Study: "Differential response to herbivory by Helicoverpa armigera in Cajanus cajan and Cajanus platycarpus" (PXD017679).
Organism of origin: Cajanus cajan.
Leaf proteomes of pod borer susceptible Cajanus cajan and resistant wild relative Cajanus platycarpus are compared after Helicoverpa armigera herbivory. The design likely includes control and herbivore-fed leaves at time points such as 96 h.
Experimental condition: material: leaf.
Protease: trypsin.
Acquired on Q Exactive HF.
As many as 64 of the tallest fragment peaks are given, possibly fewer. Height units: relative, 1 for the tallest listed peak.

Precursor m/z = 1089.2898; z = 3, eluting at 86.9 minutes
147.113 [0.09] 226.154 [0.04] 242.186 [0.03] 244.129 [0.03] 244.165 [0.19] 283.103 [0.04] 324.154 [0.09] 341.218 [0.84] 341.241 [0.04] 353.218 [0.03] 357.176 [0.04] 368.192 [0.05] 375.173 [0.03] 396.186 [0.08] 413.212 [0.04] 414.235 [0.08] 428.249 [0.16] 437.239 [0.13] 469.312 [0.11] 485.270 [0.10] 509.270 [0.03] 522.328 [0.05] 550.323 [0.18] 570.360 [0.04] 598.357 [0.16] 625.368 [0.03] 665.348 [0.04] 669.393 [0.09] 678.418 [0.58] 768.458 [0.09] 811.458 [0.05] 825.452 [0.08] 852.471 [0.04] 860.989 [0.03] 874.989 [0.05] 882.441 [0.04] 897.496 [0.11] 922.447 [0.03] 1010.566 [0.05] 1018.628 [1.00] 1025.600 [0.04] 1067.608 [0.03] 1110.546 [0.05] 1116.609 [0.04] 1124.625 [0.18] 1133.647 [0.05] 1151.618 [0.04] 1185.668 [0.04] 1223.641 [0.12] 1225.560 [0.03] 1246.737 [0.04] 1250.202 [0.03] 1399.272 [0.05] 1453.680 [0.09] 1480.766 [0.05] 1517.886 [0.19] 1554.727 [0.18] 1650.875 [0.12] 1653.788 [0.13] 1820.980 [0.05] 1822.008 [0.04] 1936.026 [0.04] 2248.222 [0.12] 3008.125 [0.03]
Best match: ALKDGIAVEKPIYNHVTGLLDPPELIKPPK (confidence 99%)
Mods: none | Precursor error: -0.3 ppm | Matched intensity: 74% | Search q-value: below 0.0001 | From protein: Phosphoribulokinase (KK1_000611, A0A151SI13) | Residues: 151-180 | Organism: Cajanus cajan | Measured neutral mass: 3264.848 Da | Order not fixed by the main ion series: A1-D4, P11-H15, T17-L19, P22-I26
Assigned peaks:
* 147.11 = y1
* 226.15 = y2-18
* 242.19 = internal LK
* 244.13 = internal KD
* 244.17 = y2
* 324.15 = internal PPE
* 341.22 = y3
* 357.18 = internal DGIA
* 414.24 = internal LKDG
* 428.25 = b4
* 437.24 = internal PPEL
* 469.31 = y4
* 485.27 = b5
* 550.32 = internal PPELI
* 570.36 = a6
* 598.36 = b6
* 669.39 = b7
* 678.42 = internal PPELIK
* 768.46 = b8
* 825.45 = b15^2
* 874.99 = b16^2
* 897.50 = b9
* 1010.57 = b19^2
* 1018.63 = y9
* 1025.60 = b10
* 1124.63 = b21^2
* 1133.65 = y10
* 1246.74 = y11
* 1399.27 = b26^2
* 1517.89 = y14
* 2248.22 = b21
Apparently also in the isolation window: QGNLLVTDLDSTNGTFINEK/2 at m/z 1090.05, with b4 413.21, b6 625.37, y10 1110.55, y11 1225.56, y13 1453.68, y14 1554.73, y15 1653.79